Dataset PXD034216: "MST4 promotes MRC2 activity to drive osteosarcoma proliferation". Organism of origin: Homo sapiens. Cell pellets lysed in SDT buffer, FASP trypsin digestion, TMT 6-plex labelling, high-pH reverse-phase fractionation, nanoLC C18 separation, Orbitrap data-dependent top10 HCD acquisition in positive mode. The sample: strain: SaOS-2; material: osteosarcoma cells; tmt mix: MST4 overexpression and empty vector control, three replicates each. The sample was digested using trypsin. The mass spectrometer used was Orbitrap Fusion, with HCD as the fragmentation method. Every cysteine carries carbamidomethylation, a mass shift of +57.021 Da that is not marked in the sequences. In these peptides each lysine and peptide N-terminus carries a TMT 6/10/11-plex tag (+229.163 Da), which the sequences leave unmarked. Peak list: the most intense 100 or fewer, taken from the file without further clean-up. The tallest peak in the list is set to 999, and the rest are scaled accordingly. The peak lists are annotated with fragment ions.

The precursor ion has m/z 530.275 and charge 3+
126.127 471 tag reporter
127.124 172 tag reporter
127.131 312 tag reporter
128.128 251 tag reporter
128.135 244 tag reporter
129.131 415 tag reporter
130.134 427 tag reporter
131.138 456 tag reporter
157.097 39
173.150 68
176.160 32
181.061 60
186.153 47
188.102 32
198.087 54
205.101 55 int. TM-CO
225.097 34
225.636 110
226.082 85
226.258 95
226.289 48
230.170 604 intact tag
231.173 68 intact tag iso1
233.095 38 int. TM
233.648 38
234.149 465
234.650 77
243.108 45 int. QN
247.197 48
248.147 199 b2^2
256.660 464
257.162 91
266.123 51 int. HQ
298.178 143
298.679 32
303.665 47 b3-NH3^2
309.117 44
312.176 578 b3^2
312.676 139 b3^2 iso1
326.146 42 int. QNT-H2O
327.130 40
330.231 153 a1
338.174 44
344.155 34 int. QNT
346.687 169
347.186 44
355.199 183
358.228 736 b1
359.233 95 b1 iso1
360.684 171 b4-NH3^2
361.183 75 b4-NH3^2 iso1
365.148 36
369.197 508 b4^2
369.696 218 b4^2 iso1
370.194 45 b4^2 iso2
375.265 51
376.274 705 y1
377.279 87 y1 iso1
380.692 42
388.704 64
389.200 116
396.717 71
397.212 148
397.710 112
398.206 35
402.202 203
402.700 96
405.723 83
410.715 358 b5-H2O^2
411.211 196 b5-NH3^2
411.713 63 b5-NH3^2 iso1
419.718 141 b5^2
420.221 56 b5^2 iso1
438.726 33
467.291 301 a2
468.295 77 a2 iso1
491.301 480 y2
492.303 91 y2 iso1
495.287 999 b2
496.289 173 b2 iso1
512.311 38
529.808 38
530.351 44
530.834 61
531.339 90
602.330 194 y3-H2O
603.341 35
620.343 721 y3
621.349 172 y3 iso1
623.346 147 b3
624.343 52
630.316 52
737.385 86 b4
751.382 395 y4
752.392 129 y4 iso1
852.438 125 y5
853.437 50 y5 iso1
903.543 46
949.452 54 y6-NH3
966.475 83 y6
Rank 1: QHQNTMEDK
Probability: 99%
Formula: C60[13C]8H111N17[15N]2O22S; Monoisotopic mass: 1587.8081 Da; Explained intensity: 75%; Backbone bonds with an ion: 8 of 8; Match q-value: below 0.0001; Species: Homo sapiens; Stretches of unproven order: none